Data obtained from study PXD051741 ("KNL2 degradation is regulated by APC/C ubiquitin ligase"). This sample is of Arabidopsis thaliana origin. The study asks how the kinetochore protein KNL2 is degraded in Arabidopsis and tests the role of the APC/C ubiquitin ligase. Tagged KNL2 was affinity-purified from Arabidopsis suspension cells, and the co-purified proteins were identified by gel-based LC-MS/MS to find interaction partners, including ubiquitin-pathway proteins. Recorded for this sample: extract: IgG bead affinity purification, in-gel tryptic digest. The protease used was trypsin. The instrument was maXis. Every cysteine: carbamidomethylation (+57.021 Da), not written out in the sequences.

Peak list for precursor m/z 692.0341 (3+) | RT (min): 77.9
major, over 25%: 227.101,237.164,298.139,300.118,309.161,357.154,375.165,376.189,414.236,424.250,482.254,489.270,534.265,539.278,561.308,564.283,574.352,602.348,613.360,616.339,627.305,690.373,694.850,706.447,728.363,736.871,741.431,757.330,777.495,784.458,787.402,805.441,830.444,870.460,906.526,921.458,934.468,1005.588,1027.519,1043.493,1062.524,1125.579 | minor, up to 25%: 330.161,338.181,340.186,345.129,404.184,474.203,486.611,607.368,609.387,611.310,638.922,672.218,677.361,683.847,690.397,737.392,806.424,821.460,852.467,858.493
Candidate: LFDLLPEAIQEQLM[Oxidation]LER (probable)
Molecular formula: C93H152N22O29S
Monoisotopic mass: 2073.0816 Da
Precursor mass error: -0.6 ppm
Backbone bonds with an ion: 7 of 16
Stretches of unproven order: L1-D3, P6-I9, E11-Q12, M14-R17
Marked peaks: 564.283 y4 | 677.361 y5 | 934.468 y7 | 1062.524 y8 | 736.871 y12^2 | 376.189 b3 | 489.270 b4 | 602.348 b5 | 787.402 y6-H2O | 728.363 y12-NH3^2 | 298.139 int. PEA | 340.186 int. LPE | 539.278 int. PEAIQ